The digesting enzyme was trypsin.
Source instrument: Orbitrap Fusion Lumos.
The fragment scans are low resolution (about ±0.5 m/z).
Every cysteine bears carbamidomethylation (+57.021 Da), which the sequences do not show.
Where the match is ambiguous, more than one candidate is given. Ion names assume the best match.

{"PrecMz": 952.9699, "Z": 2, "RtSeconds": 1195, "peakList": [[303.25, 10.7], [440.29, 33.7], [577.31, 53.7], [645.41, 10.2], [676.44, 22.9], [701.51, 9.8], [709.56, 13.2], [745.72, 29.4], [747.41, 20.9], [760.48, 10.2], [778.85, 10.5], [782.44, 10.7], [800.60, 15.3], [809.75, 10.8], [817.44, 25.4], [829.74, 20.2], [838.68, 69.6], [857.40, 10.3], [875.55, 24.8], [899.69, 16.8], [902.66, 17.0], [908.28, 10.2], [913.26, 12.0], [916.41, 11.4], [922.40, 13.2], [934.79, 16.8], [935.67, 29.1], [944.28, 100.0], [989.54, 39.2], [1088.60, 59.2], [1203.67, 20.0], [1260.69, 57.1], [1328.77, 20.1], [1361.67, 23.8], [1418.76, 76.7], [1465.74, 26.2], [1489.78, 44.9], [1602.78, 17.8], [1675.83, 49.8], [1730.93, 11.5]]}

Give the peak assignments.
944.28 precursor-H2O^2 | 1418.76 y13 | 838.68 y16^2 | 1088.60 y9 | 1260.69 y11 | 577.31 y4 | 1675.83 y16 | 1489.78 y14 | 989.54 y8 | 440.29 y3 | 745.72 y14^2 | 1465.74 b15 | 817.44 b9 | 875.55 y7 | 1361.67 y12 | 676.44 y5 | 747.41 y6 | 1328.77 b14 | 1203.67 y10 | 1602.78 b16 | 902.66 y17^2 | 1730.93 b17 | 916.41 b10 | 303.25 y2 | 645.41 b7

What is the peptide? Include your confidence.
TKGEAGTGDVNQAVHHQR
Match confidence: 99%
Alternative assignments: none in contention

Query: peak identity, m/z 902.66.
m/z 902.66 corresponds to y17^2, i.e. the last 17 residues (KGEAGTGDVNQAVHHQR), charge 2+.